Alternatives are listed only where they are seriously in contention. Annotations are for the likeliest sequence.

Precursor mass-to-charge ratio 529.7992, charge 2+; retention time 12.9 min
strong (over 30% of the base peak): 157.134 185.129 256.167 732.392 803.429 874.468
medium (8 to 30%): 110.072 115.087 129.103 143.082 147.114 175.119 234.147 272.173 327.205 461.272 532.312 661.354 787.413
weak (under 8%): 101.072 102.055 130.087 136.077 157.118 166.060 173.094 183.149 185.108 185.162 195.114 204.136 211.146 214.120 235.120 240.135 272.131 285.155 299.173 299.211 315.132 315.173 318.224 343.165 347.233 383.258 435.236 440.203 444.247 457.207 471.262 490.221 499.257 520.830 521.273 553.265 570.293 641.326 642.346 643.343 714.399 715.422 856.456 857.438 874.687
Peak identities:
147.114: y1 +K
234.147: y2 +S
347.233: y3 +L
461.272: y4 +N
532.312: y5 +A
661.354: y6 +E
732.392: y7 +A
803.429: y8 +A
874.468: y9 +A
185.129: b2 +AL
256.167: b3 +A
327.205: b4 +A
129.103: y1-H2O
130.087: y1-NH3
444.247: y4-NH3
643.343: y6-H2O
856.456: y9-H2O
857.438: y9-NH3
157.134: a2
299.211: a4
115.087: AA-CO internal
143.082: AA internal
214.120: AAA internal
299.173: ANL internal
315.132: EAN internal
343.165: AAAE internal
102.055: Imm-E
Top candidate: ALAAAEANLSK 0.99
PTMs: none | Chemical formula: C45H79N13O16 | Theoretical neutral mass: 1057.5768 Da | Mass error: +6.7 ppm | Explained intensity: 76% | Bonds covered: 9 of 10 | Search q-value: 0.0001

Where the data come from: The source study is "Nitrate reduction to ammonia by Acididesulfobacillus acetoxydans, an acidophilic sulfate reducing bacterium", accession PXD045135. The sample derives from Acididesulfobacillus acetoxydans. Conditions of this sample: strain: DSM 29876; material: cells; medium: anoxic basal medium with glycerol and yeast extract; time: mid-exponential phase; treatment: sulfate as electron acceptor (20 mM sulfate). Enzyme used for proteolysis: trypsin. For these measurements the instrument was Orbitrap Exploris 480 and fragmentation was done by HCD.